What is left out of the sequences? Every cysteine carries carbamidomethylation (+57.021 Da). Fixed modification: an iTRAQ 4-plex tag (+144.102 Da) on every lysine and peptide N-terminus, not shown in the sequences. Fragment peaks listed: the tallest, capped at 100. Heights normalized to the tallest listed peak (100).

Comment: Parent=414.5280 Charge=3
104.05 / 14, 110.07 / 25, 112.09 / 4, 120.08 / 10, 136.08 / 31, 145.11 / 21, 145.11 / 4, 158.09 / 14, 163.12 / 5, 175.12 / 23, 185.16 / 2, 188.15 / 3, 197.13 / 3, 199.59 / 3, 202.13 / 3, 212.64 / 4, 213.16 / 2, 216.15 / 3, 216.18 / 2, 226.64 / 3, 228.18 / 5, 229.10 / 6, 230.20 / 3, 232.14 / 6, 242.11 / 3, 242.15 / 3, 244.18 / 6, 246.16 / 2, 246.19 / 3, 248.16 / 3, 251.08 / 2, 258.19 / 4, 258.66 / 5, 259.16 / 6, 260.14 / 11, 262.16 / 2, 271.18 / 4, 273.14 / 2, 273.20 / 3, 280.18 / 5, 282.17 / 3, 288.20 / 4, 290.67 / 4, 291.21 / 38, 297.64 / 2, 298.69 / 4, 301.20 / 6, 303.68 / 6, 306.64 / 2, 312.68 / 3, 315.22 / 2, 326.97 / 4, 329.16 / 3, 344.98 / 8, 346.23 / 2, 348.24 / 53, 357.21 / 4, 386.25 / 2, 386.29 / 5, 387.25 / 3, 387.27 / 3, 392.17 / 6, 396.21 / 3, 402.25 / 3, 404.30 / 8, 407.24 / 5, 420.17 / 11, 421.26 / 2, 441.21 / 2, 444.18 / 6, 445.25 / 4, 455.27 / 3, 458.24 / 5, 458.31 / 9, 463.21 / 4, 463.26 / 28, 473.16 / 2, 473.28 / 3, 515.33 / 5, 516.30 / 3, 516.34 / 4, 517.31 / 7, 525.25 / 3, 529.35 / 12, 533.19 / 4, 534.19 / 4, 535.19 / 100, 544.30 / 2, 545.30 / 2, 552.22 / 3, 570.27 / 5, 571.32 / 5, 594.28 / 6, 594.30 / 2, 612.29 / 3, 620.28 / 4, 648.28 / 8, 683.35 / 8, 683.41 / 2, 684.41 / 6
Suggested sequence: DCDIMDGK, 99%
Modified residues: only the fixed ones | Calculated mass: 1240.5671 Da | Error: -4.0 ppm | Share of listed intensity explained: 43% | Bond coverage: 7 of 7 | Organism: Mus musculus | Neutral mass: 1240.562 Da | Residues whose order the peaks leave open: none
Peak labels:
104.05: imm(M)
145.11: cleaved tag
232.14: a(1)
260.14: b(1)
273.20: y(1)-H2O
291.21: y(1)
348.24: y(2)
392.17: a(2)
420.17: b(2)
445.25: y(3)-H2O
463.26: y(3)
535.19: b(3)
594.30: y(4)
620.28: a(4)
648.28: b(4)

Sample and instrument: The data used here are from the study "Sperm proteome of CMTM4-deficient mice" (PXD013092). The sample material stems from Mus musculus. Conditions of this sample: material: sperm; itraq mix: Cmtm4 knockout and wild type. The proteins had been digested by trypsin. Data acquired on Q Exactive.